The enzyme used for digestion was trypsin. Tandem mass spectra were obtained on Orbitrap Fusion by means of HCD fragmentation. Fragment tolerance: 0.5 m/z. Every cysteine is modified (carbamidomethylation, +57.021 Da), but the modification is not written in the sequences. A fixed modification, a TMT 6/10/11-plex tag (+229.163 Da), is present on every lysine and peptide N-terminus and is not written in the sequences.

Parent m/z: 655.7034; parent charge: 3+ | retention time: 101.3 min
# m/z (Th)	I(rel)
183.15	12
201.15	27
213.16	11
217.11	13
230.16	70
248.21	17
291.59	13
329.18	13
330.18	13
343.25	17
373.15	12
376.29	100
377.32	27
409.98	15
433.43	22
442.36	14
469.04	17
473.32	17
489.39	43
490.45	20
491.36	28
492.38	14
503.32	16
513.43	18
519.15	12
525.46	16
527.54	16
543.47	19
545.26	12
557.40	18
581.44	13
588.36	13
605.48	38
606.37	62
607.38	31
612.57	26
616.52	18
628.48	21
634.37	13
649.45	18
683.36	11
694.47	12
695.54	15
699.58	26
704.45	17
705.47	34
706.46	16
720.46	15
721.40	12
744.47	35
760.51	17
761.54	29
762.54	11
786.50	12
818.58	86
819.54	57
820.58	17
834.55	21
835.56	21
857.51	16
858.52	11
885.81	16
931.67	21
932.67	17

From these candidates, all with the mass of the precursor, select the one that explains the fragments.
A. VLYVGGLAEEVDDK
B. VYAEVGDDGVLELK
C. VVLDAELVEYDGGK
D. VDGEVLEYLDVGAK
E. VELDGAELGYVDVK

Option A, VLYVGGLAEEVDDK. A count of matched b and y ions gives 12 for A, 5 for B, 7 for C, 4 for D and 3 for E.

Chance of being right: 99%
Peak assignments:
y1 376.29
b6 818.58
y3 606.37
b6 M+1 819.54
b3 605.48
y4 705.47
y3 M+1 607.38
b5 761.54
y2 491.36
y1 M+1 377.32
b7 931.67
y5 834.55
y2-H2O 473.32
b4 704.45
y4 M+1 706.46
b2 442.36
y3-H2O 588.36